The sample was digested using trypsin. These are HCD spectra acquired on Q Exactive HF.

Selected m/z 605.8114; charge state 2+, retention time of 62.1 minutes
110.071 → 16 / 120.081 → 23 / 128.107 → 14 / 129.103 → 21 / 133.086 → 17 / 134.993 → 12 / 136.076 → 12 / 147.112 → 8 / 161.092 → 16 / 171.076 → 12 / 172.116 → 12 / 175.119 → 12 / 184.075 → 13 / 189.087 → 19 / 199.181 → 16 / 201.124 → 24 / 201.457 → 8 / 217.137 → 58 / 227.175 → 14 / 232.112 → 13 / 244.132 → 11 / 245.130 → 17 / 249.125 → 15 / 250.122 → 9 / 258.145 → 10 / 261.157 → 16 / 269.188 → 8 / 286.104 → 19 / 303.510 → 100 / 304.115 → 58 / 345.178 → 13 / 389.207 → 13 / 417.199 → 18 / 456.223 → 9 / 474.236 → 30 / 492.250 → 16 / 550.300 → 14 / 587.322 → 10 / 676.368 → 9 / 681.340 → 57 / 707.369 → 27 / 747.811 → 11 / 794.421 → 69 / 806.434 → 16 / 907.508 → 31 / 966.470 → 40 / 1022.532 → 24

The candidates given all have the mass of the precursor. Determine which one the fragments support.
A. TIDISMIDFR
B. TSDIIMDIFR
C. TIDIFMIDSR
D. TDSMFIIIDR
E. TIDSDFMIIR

Candidate B, TSDIIMDIFR. Matches among the b and y ions: 3 for A, 9 for B, 1 for C, 3 for D and 3 for E.

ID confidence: 99%
Peak labels: 794.421 y6 | 304.115 b3 | 681.340 y5 | 907.508 y7 | 1022.532 y8 | 120.081 F immonium | 189.087 b2 | 286.104 b3-H2O | 417.199 b4 | 161.092 a2 | 550.300 y4 | 389.207 y6-NH3++ | 175.119 y1 | 171.076 b2-H2O